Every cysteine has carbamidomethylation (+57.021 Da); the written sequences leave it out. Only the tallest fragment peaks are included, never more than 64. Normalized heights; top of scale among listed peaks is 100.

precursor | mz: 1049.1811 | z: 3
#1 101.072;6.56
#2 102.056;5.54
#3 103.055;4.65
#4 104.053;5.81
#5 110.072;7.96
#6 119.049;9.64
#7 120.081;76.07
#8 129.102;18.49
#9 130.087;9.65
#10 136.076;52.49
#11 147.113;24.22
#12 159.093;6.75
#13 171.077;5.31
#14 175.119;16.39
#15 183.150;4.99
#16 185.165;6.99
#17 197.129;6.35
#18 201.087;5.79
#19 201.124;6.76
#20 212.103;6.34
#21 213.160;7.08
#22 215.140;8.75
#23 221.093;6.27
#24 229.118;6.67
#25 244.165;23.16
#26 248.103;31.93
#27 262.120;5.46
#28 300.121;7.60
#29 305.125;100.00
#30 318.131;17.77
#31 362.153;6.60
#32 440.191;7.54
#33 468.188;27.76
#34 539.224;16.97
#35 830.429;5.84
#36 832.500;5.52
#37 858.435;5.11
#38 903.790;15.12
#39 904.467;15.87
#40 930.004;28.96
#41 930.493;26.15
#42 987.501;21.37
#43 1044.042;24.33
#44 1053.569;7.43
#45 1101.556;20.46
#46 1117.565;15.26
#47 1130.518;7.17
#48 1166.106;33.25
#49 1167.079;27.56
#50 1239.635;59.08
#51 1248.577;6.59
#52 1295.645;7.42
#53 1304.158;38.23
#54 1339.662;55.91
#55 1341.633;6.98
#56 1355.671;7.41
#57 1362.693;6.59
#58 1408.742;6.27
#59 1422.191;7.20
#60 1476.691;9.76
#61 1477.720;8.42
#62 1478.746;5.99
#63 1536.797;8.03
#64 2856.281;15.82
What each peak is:
* 175.12 = y1
* 930.00 = y17++
* 987.50 = y18++
* 1044.04 = y19++
* 1101.56 = y20++
* 1166.11 = y21++
* 1239.64 = y22++
* 1304.16 = y23++
* 1339.66 = y24++
* 248.10 = b2
* 305.13 = b3
* 468.19 = b4
* 539.22 = b5
* 1295.65 = y23-NH3++
* 440.19 = a4
* 201.09 = internal AE
* 201.12 = internal SL
* 221.09 = internal GY
* 229.12 = internal DL
* 102.06 = imm E
* 120.08 = imm F
* 136.08 = imm Y
Possible peptides:
  [Carbamyl]-GFGYAEFEDLDSLLSALSLNEESLGNRR [0.90]
Calculated mass: 3144.5000 Da
Error: +6.8 ppm
Intensity explained: 61%
Protein's organism: Homo sapiens
Observed mass: 3144.521 Da

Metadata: This sample is of Homo sapiens origin. The sample: material: cell line; strain: TOV112DR. Cleavage enzyme: trypsin. Fragment ions were generated by HCD.